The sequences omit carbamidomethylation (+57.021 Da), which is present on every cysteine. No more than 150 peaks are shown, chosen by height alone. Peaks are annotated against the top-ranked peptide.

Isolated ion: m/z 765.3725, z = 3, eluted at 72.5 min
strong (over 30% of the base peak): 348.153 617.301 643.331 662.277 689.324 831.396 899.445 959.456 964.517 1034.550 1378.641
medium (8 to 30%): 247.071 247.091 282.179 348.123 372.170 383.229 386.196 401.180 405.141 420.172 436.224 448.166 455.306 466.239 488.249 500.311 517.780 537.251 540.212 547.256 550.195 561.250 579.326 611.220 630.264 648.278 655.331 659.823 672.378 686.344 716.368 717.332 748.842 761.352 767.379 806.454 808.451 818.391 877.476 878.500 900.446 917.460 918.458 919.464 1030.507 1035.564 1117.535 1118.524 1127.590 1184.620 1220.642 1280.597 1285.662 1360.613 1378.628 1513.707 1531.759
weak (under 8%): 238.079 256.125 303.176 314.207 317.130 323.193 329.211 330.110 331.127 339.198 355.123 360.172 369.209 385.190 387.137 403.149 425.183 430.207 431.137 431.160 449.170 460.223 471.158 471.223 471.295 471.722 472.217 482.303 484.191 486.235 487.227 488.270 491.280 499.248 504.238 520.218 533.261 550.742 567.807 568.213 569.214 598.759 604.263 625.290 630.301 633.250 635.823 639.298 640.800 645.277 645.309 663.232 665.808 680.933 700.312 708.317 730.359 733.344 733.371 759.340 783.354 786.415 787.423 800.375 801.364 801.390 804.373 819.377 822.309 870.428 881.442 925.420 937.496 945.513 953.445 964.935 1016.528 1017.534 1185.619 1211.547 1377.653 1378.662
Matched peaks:
  303.18 y2
  488.25 y4
  617.30 y5
  716.37 y6
  831.40 y7
  959.46 y8
  1030.51 y9
  1117.54 y10
  1280.60 y11
  640.80 y11++
  1377.65 y12
  689.32 y12++
  767.38 y14++
  317.13 b3
  448.17 b4
  561.25 b5
  648.28 b6
  818.39 b8
  917.46 b9
  471.22 y4-NH3
  471.72 y8-NH3++
  550.74 y10-NH3++
  1360.61 y12-NH3
  730.36 y13-NH3++
  431.14 b4-NH3
  630.26 b6-H2O
  800.38 b8-H2O
  801.36 b8-NH3
  899.45 b9-H2O
  420.17 a4
  533.26 a5
  314.21 int. ISL
  547.26 int. PYSAQ
  662.28 int. PYSAQD
  900.45 b9-H2O isotope
  918.46 b9 isotope
  1378.66 y12 isotope
Interpretation: MNAMISLGVPYSAQDVENAQR - 99%
PTMs: none; Molecular formula: C96H156N28O33S2; Theoretical neutral mass: 2293.0831 Da; Mass error: +5.5 ppm; Intensity explained: 34%; Backbone bonds with an ion: 16 of 20; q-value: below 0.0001; Protein: cytochrome-c oxidase (SAMN05444388_105281, A0A1M5PA30); Neutral mass: 2293.096 Da

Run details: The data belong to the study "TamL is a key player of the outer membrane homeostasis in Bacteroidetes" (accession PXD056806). This sample is of Flavobacterium johnsoniae origin. Conditions of this sample: medium: CYE medium. Protein digestion was performed with trypsin. Which instrument? timsTOF Pro.